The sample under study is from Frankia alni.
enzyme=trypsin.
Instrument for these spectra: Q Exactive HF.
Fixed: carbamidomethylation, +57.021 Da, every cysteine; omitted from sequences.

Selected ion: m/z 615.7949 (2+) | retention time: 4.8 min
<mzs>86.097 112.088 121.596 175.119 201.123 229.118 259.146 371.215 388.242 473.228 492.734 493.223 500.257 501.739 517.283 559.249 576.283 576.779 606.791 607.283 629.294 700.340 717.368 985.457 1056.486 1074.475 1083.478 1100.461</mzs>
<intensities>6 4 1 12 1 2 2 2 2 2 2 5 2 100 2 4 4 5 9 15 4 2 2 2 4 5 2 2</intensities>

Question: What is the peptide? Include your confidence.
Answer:
  LDGNNAEEGRR [0.99]

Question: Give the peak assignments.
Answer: 175.119 (y1) | 388.242 (y3) | 517.283 (y4) | 717.368 (y6) | 473.228 (y8²⁺) | 501.739 (y9²⁺) | 559.249 (y10²⁺) | 229.118 (b2) | 1056.486 (b10) | 371.215 (y3-NH3) | 500.257 (y4-NH3) | 629.294 (y5-NH3) | 700.340 (y6-NH3) | 985.457 (y9-NH3) | 492.734 (y9-H2O²⁺) | 493.223 (y9-NH3²⁺) | 1100.461 (y10-NH3) | 201.123 (a2) | 606.791 (parent-H2O²⁺) | 607.283 (parent-NH3²⁺) | 86.097 (Imm-L/I) | 112.088 (Imm-R-NH3)